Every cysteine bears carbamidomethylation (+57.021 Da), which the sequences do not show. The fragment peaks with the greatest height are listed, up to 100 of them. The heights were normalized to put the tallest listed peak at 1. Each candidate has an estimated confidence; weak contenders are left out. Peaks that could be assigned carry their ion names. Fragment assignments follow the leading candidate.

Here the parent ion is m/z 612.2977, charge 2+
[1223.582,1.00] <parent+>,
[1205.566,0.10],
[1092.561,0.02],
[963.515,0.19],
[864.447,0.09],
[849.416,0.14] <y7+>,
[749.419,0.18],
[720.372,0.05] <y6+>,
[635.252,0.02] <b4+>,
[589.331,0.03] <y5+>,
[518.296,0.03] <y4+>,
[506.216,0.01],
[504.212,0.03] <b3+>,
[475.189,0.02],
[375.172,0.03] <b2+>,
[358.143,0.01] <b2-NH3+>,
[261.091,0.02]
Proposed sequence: CK[hydroxyisobutyryl]EMAELTR (high)
PTMs: hydroxyisobutyrylation on K2
Formula: C49H86N14O18S2
Theoretical neutral mass: 1222.5686 Da
Precursor error: +10.0 ppm
Bond coverage: 4 of 8
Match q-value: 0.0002
From protein: Spectrin beta chain, non-erythrocytic 1 (Sptbn1, Q62261)
Neutral mass: 1222.581 Da
Order not fixed by the main ion series: C1-K2, E6-R9

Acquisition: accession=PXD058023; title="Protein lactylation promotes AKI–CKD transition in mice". The sample derives from Mus musculus. Sample conditions: material: kidney. Protease for the digest: trypsin. Measured on timsTOF Pro. Fragment peaks have been charge-reduced to 1+ wherever their charge could be determined.